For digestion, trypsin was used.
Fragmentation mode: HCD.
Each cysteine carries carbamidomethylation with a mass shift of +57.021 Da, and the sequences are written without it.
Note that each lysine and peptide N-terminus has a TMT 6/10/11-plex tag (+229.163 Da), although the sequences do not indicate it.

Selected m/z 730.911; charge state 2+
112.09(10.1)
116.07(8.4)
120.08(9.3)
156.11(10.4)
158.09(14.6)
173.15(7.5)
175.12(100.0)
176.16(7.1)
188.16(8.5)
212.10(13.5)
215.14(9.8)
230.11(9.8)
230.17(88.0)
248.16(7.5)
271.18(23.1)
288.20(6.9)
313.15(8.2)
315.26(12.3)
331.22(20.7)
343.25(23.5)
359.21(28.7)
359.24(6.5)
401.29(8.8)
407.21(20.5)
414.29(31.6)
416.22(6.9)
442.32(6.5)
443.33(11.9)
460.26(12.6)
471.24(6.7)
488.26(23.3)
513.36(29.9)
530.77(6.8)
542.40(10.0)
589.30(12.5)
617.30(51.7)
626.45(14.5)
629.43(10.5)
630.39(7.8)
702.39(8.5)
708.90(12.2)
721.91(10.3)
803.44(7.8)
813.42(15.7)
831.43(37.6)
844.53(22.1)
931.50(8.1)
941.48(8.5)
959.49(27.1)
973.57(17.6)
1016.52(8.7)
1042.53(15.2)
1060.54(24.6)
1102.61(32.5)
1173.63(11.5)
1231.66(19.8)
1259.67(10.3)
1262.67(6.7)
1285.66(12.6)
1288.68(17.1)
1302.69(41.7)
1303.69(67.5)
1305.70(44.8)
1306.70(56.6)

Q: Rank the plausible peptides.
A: {"EEELTQTLLR": "99%"}

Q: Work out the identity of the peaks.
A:
y1+	175.12
y2+	288.20
y3+	401.29
y5+	630.39
y7+	844.53
y8+	973.57
y9+	1102.61
b1+	359.21
b2+	488.26
b3+	617.30
b5+	831.43
b6+	959.49
b7+	1060.54
b8+	1173.63
y1-NH3+	158.09
y2-NH3+	271.18
b5-H2O+	813.42
b6-H2O+	941.48
b7-H2O+	1042.53
a1+	331.22
a2+	460.26
a3+	589.30
a5+	803.44
a6+	931.50
p-H2O++	721.91
TQ-H2O internal	212.10
LT internal	215.14
TQ internal	230.11
immonium R-NH3	112.09
tag ion	230.17

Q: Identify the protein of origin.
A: Myosin heavy chain, non-muscle (zip, Q99323), residues 1173 to 1182; number of other genes with the same peptide: 1.